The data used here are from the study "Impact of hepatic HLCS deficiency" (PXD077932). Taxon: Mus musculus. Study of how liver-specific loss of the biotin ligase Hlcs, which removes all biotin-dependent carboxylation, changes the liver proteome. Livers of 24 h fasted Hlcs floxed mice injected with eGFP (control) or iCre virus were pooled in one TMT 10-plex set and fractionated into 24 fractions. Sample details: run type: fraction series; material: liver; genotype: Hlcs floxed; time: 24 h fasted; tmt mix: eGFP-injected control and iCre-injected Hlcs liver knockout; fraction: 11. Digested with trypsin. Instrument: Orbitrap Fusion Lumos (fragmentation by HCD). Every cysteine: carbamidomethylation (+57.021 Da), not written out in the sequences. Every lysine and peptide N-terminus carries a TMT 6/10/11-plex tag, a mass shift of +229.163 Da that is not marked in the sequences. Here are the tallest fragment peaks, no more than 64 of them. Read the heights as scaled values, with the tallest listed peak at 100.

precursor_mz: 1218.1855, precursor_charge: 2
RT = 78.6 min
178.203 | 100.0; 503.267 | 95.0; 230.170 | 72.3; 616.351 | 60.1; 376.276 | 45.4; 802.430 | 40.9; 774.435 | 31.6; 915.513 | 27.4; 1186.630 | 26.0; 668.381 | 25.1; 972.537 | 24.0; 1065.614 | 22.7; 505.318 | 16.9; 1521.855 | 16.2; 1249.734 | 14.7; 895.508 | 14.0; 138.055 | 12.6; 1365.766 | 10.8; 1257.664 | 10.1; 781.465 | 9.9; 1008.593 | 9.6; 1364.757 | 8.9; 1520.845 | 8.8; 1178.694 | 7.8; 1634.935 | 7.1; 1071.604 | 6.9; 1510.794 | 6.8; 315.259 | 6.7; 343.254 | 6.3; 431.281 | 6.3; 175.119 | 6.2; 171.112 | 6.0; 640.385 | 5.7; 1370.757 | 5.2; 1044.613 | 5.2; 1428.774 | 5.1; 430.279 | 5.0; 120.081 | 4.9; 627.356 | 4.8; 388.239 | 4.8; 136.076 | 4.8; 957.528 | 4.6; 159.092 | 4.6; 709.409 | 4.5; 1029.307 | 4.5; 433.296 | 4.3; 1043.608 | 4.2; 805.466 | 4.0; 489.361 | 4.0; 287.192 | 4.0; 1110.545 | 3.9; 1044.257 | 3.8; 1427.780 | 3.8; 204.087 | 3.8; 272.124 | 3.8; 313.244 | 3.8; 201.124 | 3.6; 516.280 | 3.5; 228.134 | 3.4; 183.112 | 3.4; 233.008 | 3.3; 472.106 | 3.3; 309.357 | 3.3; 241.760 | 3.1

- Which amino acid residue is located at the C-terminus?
  Lysine, K.

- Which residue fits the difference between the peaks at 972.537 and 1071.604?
  The step is 99.067; valine (V) has residue mass 99.068 and matches it.

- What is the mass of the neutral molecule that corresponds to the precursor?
  It is 2434.356 Da, since (m/z − 1.00728) × 2 gives that value.

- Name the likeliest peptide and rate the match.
  1. GTDLWLGVDALGLNIYEK, 99%

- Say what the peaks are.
  Imm-Y 136.076; Imm-W 159.092; int LG 171.112; int LN 228.134; intact tag 230.170; int GVD 272.124; b1 287.192; y1 376.276; b2 388.239; b3 503.267; y2 505.318; b4 616.351; y3 668.381; a5 774.435; y4 781.465; b5 802.430; y5 895.508; b6 915.513; b7 972.537; y6 1008.593; a8 1043.608; a8 isotope 1044.613; y7 1065.614; b8 1071.604; y8 1178.694; b9 1186.630; y9 1249.734; b10 1257.664; y10 1364.757; y10 isotope 1365.766; b11 1370.757; b12 1427.780; b12 isotope 1428.774; y12 1520.845

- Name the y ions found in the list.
  y1, y2, y3, y4, y5, y6, y7, y8, y9, y10 and y12.

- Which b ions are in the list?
  b1, b2, b3, b4, b5, b6, b7, b8, b9, b10, b11 and b12.